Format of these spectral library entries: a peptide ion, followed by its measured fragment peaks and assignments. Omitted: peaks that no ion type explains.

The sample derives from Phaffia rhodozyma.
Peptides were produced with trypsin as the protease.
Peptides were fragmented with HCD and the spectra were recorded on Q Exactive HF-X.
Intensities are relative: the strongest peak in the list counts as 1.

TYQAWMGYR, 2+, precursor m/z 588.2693
[911.419,0.45] <y7>
[894.393,0.10] <y7-NH3>
[783.359,0.43] <y6>
[712.323,0.29] <y5>
[526.247,0.16] <y4>
[395.204,0.19] <y3>
[393.177,0.04] <b3>
[292.129,0.06] <YQ internal>
[265.118,0.15] <b2>
[237.123,1.00] <a2>
[175.119,0.24] <y1>
[159.091,0.05] <imm W>
[158.092,0.05] <y1-NH3>
[136.076,0.36] <imm Y>
Confidence: 99%

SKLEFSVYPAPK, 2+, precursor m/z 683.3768
[1150.614,0.32] <y10>
[1037.529,0.28] <y9>
[908.492,0.27] <y8>
[761.418,0.18] <y7>
[575.319,0.20] <y5>
[458.259,0.07] <b4>
[412.255,0.54] <y4>
[329.218,0.22] <b3>
[315.202,0.06] <y3>
[311.207,0.20] <b3-H2O>
[244.165,0.63] <y2>
[226.154,0.12] <y2-H2O>
[216.134,0.53] <b2>
[198.123,0.10] <b2-H2O>
[147.113,0.06] <y1>
[136.076,0.10] <imm Y>
[129.102,1.00] <y1-H2O>
[120.081,0.25] <imm F>
Confidence: 99%

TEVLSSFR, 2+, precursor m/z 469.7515
[708.403,0.90] <y6>
[609.335,0.72] <y5>
[496.251,0.50] <y4>
[409.220,0.08] <y3>
[330.165,0.13] <b3>
[231.097,1.00] <b2>
[203.103,0.74] <a2>
[175.119,0.41] <y1>
[158.092,0.10] <y1-NH3>
[120.081,0.21] <imm F>
Confidence: 95%

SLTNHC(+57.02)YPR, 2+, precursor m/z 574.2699
[947.414,0.35] <y7>
[846.367,0.19] <y6>
[732.323,0.25] <y5>
[595.265,0.33] <y4>
[565.757,0.14] <precursor-NH3²⁺>
[565.263,0.14] <precursor-H2O²⁺>
[474.211,0.22] <y7²⁺>
[465.700,0.09] <y7-NH3²⁺>
[435.235,0.10] <y3>
[423.687,0.08] <y6²⁺>
[415.173,0.06] <y6-NH3²⁺>
[366.666,0.21] <y5²⁺>
[302.171,0.06] <b3>
[272.172,0.16] <y2>
[255.145,0.07] <y2-NH3>
[201.123,0.25] <b2>
[175.119,1.00] <y1>
[173.128,0.63] <a2>
[158.093,0.12] <y1-NH3>
[112.087,0.05] <imm R-NH3>
[110.071,0.14] <imm H>
Confidence: 99%